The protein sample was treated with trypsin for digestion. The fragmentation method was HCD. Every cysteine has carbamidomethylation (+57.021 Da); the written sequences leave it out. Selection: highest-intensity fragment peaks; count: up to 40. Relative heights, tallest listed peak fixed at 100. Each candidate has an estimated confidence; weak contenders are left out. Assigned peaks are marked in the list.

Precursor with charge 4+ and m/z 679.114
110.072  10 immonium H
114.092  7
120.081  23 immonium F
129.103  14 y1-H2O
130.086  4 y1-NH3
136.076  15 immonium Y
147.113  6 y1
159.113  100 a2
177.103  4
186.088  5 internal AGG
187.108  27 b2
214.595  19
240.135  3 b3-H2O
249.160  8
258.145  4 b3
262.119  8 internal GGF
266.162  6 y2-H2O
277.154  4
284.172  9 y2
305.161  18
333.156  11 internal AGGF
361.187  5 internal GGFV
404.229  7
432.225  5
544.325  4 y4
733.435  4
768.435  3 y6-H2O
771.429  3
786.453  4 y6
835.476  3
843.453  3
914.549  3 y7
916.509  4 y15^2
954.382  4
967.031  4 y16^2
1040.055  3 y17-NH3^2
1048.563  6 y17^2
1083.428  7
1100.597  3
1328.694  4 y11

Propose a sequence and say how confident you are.
SVAGGFVYTYKLVNNGEKLEFLHK 99%